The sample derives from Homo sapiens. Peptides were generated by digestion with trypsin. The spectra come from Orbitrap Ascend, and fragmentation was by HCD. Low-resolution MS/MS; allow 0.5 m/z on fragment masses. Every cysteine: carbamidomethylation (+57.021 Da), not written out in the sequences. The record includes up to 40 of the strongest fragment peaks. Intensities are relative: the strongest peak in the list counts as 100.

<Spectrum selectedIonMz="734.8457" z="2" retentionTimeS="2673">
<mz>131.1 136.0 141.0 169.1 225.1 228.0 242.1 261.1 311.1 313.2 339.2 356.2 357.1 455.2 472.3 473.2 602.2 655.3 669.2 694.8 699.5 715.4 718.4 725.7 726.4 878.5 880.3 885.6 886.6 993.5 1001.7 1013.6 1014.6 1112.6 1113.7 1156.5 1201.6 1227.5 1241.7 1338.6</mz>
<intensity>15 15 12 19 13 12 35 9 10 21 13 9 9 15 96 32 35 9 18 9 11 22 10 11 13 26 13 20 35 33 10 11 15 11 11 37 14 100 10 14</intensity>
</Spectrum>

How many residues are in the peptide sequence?
Number of residues: 12.

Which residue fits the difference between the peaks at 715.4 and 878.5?
It works out to 163.1, which fits tyrosine (Y) (residue mass 163.1).

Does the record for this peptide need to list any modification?
The answer is yes: a heavy SILAC label on K12.

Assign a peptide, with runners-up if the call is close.
IQAYDYLECSAK(+8.01) - near certain, 99%

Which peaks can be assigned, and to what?
602.2 [y(5)+]; 715.4 [y(6)+ +L]; 878.5 [y(7)+ +Y]; 993.5 [y(8)+ +D]; 1156.5 [y(9)+ +Y]; 1227.5 [y(10)+ +A]; 242.1 [b(2)+ +IQ]; 455.2 [y(4)-H2O+]; 1338.6 [y(11)-NH3+]; 225.1 [b(2)-NH3+]; 313.2 [b(3)+ or y(3)+]; 725.7 [parent-H2O++]; 136.0 [immonium Y]